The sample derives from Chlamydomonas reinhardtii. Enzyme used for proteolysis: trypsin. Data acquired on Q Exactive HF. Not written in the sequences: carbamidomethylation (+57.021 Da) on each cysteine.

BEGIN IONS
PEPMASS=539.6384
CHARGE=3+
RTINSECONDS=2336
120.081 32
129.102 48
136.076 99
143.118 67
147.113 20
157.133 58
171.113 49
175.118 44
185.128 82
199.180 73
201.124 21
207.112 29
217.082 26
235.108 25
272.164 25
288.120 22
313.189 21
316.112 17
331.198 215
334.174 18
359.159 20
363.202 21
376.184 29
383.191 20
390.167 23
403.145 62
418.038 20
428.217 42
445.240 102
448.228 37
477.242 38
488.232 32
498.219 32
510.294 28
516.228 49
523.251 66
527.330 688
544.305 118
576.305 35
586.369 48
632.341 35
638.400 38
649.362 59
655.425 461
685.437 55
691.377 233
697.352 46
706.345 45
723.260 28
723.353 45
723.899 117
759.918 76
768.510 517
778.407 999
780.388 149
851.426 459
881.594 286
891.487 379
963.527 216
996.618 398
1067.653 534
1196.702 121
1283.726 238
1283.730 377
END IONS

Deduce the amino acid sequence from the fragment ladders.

The precursor's neutral mass is 1615.893 Da, given m/z 539.6384 and charge 3+.

y ladder, starting at 19.018 for water plus a proton, read from the C-terminus:
y1 175.118: +156.100 = R
y 527.330: +352.212 = a gap, not read here
y 655.425: +128.095 = K
y 768.510: +113.085 = L/I
y 881.594: +113.084 = L/I
y 996.618: +115.024 = D
y 1067.653: +71.035 = A
y 1196.702: +129.049 = E
y 1283.730: +87.028 = S
Remaining mass between the last y ion and MH+: 333.17 = a gap, not read here

b fragments, read from the N-terminus, starting with one proton (1.007):
b2 171.113: +170.106 = a gap (could be A + V, or G + L/I, in either order)
b3 334.174: +163.061 = Y

Reading, N- to C-terminus: [170.106 Da]YSEADLLK[352.212 Da]R (unresolved stretches are given as masses). L is written for L/I.

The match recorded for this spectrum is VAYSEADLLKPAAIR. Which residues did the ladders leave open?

170.106 Da is VA, whose residues add up to 170.106.
352.212 Da is PAAI, whose residues add up to 352.211.
Calculated mass 1615.893 Da; observed 1615.893 Da.

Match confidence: 99%
Interpreted peaks:
y1 +R: 175.118
y5: 527.330
y6 +K: 655.425
y7 +L: 768.510
y8 +L: 881.594
y9 +D: 996.618
y10 +A: 1067.653
y11 +E: 1196.702
y12 +S: 1283.730
y13²⁺ +Y: 723.899
b2 +VA: 171.113
b3 +Y: 334.174
y6-NH3: 638.400
a2: 143.118
internal AI-CO: 157.133
internal AI: 185.128
internal AY-CO: 207.112
internal SE: 217.082
internal AY: 235.108
internal SEA: 288.120
internal EAD: 316.112
internal SEAD: 403.145
Y immonium: 136.076